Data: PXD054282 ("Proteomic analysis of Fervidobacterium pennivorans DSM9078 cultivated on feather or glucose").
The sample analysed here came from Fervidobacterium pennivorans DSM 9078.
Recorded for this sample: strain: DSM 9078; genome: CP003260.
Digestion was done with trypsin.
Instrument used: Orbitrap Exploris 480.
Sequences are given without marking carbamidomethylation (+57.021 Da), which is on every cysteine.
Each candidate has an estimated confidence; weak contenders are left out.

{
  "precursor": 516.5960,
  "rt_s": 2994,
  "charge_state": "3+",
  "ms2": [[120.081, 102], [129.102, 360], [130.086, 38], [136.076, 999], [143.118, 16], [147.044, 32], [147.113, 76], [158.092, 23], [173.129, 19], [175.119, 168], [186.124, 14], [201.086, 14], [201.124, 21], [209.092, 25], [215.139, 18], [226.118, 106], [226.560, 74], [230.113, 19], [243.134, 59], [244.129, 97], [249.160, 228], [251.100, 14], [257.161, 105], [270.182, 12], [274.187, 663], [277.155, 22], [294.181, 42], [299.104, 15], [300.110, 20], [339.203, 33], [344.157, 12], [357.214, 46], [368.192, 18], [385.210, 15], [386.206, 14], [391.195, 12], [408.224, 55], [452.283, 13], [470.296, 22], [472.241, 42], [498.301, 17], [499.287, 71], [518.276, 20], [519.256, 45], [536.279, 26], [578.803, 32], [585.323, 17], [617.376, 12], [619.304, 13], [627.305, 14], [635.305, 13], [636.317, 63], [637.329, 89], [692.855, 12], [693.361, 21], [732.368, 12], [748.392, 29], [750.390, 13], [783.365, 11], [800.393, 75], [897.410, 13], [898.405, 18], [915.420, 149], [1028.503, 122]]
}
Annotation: y1 +K 147.113; y2 +F 294.181; y3 +N 408.224; y4 +Q 536.279; y5 +T 637.329; y6 +Y 800.393; y7 +D 915.420; y8 +L 1028.503; y9^2 +K 578.803; y9^3 386.206; y10^2 +D 636.317; y11^2 +I 692.855; b2 +YI 277.155; b6 748.392; y1-18 129.102; y1-17 130.086; y3-17 391.195; y4-17 519.256; y6-17 783.365; y7-18 897.410; y10-18^2 627.305; a2 249.160; internal-TQ 230.113; internal-DK 244.129; internal-TQN 344.157; internal-IDK 357.214; internal-IDKL 470.296; internal-DKLD 472.241; imm F 120.081; imm Y 136.076
Candidate sequences:
1) YIDKLDYTQNFK (99%)
Molecular formula: C72H106N16O22 | Termini: one end was not made by the enzyme | Order taken from the database: none